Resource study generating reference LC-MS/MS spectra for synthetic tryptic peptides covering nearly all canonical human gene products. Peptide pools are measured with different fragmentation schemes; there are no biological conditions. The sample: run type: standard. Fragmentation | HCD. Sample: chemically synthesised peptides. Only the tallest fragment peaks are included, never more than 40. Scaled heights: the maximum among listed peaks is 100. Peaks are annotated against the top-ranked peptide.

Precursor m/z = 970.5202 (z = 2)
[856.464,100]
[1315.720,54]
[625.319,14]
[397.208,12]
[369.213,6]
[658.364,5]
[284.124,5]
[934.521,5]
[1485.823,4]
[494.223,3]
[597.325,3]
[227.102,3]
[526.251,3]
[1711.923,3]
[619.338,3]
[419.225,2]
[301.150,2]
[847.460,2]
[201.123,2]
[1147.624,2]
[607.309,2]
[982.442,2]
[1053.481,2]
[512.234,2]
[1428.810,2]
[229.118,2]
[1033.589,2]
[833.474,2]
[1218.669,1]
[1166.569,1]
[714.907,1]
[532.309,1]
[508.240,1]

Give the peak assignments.
419.225 [y4] | 532.309 [y5 +L] | 619.338 [y6 +S] | 833.474 [y8 +TL] | 934.521 [y9 +T] | 1033.589 [y10 +V] | 1147.624 [y11 +N] | 1218.669 [y12 +A] | 1315.720 [y13 +P] | 658.364 [y13(2+)] | 1428.810 [y14 +L] | 714.907 [y14(2+)] | 1485.823 [y15 +G] | 1711.923 [y17 +PE] | 856.464 [y17(2+)] | 229.118 [b2 +EV] | 512.234 [b5 +PEG] | 625.319 [b6 +L] | 847.460 [y17-H2O(2+)] | 494.223 [b5-H2O] | 607.309 [b6-H2O] | 201.123 [a2] | 597.325 [a6] | 227.102 [internal-PE] | 284.124 [internal-PEG] | 397.208 [internal-PEGL]

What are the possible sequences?
EVPEGLPANVTTLSLSANK
ID confidence: confident

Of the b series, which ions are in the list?
b2, b5 and b6.

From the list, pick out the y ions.
y4, y5, y6, y8, y9, y10, y11, y12, y13, y14, y15 and y17.

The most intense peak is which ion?
m/z 856.464, ion y17(2+), the last 17 residues (PEGLPANVTTLSLSANK), charge 2+.

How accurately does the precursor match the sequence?
Since the calculated m/z is 970.5204, the error works out to -0.2 ppm.